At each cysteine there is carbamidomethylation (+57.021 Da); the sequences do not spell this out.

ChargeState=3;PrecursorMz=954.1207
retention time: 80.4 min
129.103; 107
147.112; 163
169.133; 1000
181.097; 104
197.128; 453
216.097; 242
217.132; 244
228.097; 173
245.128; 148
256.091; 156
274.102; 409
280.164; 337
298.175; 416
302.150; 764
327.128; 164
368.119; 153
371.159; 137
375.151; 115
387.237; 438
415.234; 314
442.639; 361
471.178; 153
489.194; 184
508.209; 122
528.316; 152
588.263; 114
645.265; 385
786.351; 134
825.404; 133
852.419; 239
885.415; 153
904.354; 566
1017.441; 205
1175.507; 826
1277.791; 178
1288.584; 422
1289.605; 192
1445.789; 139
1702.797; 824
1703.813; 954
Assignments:
147.112 y1
508.209 y4
645.265 y5
904.354 y7
1017.441 y8
1175.507 y10
588.263 y10^2+
1288.584 y11
1702.797 y15
274.102 b3
371.159 b4
129.103 y1-H2O
256.091 b3-H2O
216.097 int SGA
280.164 int TPV-H2O
298.175 int TPV
302.150 int PFG
368.119 int HDD
375.151 int TSGE
415.234 int AVPF
528.316 int PFGLL
1703.813 y15 13C
Potential peptides:
1. GDTPVTSGESGAVPFGLLSAIMQHDDMK, probability 90%
Intensity explained: 63%; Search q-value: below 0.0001; Precursor neutral mass: 2859.340 Da; Residues whose order the peaks leave open: G1-T3, V5-V13, P14-L17, S19-A20, M22-Q23, D25-M27

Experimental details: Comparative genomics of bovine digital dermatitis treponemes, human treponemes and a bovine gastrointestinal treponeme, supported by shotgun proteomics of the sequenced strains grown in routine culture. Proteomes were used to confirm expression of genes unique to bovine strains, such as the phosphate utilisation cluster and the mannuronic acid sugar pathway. Experimental condition: material: cell pellet. Protease for the digest: trypsin. The data come from Q Exactive.